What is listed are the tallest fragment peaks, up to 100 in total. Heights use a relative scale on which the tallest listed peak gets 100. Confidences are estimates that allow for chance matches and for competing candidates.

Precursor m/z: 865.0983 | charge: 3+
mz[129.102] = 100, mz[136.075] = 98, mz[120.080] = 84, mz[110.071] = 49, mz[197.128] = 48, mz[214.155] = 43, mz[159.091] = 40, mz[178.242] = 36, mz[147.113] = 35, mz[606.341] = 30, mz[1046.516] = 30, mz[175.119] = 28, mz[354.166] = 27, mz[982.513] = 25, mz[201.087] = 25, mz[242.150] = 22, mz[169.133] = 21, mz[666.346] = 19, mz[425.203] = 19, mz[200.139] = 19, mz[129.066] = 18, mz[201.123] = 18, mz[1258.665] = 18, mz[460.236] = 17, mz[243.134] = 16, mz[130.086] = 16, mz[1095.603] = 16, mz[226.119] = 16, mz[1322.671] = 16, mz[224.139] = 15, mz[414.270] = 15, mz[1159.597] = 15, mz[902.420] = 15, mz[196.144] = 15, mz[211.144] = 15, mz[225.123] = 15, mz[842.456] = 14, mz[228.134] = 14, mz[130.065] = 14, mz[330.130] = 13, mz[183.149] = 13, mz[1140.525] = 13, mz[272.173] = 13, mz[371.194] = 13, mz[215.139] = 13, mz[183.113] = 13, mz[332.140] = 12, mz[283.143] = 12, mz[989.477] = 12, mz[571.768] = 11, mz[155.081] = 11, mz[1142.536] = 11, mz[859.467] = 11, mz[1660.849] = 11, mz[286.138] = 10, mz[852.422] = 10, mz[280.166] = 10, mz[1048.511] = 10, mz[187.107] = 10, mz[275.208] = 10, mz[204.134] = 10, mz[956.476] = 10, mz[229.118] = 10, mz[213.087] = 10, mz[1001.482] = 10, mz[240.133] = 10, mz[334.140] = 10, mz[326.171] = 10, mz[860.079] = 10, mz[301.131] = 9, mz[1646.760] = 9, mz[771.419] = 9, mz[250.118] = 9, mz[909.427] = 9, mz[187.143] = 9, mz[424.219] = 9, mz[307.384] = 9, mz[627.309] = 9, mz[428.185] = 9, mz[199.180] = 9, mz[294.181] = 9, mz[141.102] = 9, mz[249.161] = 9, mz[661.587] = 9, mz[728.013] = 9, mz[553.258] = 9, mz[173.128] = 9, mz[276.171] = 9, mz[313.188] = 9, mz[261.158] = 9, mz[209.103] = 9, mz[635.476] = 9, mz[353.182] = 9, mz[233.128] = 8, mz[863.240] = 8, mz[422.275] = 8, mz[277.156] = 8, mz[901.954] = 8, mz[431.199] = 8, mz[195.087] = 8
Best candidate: QIEAELWSSNLYLGM(ox)AFW(ox)FKK
Estimated probability: 35%
Could also be: QIEAEIWSSNLYLGM(ox)AFW(ox)FKK (35%)
Precursor neutral mass: 2592.273 Da
Explained peaks (first sequence): imm. F = 120.080, y1-H2O = 129.102, y1-NH3 = 130.086, imm. Y = 136.075, y1 = 147.113, imm. W = 159.091, a2 = 214.155, b2-H2O = 224.139, b2-NH3 = 225.123, b2 = 242.150, y2 = 275.208, int(EAE) = 330.130, b3-H2O = 353.182, b3-NH3 = 354.166, b3 = 371.194, y3 = 422.275, b4-H2O = 424.219, b4-NH3 = 425.203, b5-H2O = 553.258, y4-H2O = 606.341, b6-H2O = 666.346, y5 = 771.419, y6 = 842.456, b7-H2O = 852.422, y8-CH4SO = 982.513, y7 = 989.477, y8 = 1046.516, y9-CH4SO = 1095.603, b10-H2O = 1140.525, y9 = 1159.597, y10-CH4SO = 1258.665, y10 = 1322.671

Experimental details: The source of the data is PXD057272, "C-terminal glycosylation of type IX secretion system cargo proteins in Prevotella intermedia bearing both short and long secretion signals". The sample comes from Prevotella intermedia ATCC 25611 = DSM 20706. The digestion used trypsin. Recorded on Orbitrap Fusion Lumos.